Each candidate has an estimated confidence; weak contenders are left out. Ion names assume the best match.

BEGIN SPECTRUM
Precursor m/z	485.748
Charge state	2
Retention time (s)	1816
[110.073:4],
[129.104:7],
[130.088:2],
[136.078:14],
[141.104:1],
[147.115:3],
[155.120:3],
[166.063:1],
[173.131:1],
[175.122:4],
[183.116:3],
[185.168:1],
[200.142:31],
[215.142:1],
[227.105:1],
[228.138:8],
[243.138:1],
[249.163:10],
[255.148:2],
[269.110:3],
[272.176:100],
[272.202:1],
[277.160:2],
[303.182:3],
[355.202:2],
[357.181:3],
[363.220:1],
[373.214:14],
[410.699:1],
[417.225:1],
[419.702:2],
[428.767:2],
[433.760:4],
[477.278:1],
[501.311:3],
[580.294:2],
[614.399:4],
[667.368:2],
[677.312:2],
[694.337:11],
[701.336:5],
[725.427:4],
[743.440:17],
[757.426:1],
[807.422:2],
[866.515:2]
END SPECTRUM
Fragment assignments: 175.12 -> y1 +R, 417.23 -> y3 +QN, 580.29 -> y4 +Y, 694.34 -> y5 +N, 807.42 -> y6 +L, 277.16 -> b2 +YL, 677.31 -> y5-NH3, 249.16 -> a2, 136.08 -> imm Y
Leading candidate: YLNYQNR
ID confidence: fairly confident, 85%
Alternatives: nothing close
Formula: C43H63N13O13
Calculated mass: 969.4668 Da
Bonds covered: 5 of 6
Measured neutral mass: 969.481 Da

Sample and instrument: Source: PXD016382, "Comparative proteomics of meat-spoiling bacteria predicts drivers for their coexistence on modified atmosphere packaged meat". Sample details: material: bacterial cells; medium: meat simulation medium; time: exponential growth phase. Proteins were cut into peptides with trypsin. Acquisition: HCD on Q Exactive HF-X.